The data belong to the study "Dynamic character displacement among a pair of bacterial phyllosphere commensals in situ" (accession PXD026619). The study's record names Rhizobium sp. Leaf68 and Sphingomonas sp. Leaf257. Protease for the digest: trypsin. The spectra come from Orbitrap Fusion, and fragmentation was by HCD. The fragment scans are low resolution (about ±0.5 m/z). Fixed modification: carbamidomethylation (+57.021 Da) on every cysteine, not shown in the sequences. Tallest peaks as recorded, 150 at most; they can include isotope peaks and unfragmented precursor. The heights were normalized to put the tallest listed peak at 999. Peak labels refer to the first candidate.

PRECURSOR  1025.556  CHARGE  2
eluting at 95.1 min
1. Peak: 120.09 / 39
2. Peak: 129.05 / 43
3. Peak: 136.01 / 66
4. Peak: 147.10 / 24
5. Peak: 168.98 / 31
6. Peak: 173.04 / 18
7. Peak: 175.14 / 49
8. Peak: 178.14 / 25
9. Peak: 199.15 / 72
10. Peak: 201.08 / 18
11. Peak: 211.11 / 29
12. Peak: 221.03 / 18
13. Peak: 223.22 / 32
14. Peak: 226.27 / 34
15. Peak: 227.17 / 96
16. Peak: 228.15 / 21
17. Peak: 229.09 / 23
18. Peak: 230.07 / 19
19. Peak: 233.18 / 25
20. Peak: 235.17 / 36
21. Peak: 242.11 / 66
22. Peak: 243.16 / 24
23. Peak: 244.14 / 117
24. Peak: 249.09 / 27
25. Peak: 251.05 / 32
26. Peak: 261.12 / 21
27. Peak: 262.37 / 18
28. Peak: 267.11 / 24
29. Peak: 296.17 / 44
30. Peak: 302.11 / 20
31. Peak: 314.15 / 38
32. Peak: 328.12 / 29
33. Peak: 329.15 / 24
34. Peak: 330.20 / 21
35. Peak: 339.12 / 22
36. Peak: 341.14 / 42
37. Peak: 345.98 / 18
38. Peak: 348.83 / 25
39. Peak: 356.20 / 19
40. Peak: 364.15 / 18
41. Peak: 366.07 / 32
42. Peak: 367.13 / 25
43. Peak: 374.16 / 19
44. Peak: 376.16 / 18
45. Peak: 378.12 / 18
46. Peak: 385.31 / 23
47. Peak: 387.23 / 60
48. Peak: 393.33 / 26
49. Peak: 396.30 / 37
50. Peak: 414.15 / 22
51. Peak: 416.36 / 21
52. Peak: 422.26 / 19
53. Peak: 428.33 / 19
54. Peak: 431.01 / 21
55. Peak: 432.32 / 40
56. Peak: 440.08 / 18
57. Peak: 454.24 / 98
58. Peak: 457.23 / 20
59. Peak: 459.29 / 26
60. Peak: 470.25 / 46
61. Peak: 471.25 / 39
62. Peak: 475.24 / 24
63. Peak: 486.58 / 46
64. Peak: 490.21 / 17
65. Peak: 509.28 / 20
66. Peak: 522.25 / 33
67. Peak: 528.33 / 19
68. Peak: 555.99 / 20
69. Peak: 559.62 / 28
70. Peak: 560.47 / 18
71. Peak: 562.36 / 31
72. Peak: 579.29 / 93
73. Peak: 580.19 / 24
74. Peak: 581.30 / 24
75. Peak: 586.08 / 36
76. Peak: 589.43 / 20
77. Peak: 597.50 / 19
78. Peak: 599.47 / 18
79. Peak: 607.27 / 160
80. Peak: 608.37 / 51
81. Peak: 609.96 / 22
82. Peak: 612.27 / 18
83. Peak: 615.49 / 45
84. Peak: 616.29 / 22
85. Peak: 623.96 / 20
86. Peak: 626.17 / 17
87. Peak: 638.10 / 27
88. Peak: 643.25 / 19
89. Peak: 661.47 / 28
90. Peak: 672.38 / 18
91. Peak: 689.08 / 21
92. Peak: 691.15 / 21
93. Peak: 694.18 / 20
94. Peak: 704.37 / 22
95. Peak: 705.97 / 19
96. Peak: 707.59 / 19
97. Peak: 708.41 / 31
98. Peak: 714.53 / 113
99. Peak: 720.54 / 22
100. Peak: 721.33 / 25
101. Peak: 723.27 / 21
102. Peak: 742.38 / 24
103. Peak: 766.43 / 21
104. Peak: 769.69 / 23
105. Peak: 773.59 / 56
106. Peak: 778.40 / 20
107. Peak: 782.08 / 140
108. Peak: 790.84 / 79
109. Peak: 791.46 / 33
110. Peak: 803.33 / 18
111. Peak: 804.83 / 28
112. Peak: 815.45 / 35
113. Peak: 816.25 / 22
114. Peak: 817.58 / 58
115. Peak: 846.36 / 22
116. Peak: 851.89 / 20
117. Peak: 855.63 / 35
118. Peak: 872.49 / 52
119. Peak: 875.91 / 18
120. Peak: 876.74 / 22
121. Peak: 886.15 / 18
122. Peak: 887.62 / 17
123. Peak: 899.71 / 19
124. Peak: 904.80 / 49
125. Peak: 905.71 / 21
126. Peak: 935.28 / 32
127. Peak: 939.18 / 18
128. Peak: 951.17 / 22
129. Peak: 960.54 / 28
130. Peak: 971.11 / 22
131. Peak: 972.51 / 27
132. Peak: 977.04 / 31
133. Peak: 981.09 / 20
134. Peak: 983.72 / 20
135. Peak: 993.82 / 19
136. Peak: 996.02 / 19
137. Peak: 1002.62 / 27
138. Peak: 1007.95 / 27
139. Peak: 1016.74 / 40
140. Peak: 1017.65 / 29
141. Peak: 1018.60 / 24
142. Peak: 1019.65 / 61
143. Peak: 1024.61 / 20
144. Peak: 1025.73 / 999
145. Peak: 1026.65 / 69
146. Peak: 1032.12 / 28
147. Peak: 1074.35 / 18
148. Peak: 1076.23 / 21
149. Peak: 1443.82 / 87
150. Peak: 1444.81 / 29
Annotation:
175.14: y1
387.23: y3
615.49: y5
672.38: y6
773.59: y7
1443.82: y13
790.84: y14^2
242.11: b2
341.14: b3
470.25: b4
607.27: b5
704.37: b6
803.33: b7
887.62: b8-NH3
1016.74: precursor-H2O^2
608.37: b5 M+1
616.29: y5 M+1
1444.81: y13 M+1
Top candidate: LQVEHPVTEMITGLDLVR, probability 0.99
Elemental formula: C90H152N24O28S
Monoisotopic mass: 2049.0929 Da
Share of listed intensity explained: 15%
Backbone bonds with an ion: 11 of 17
Observed mass: 2049.097 Da
Order not fixed by the main ion series: L1-Q2, T8-I11, L14-D15, L16-V17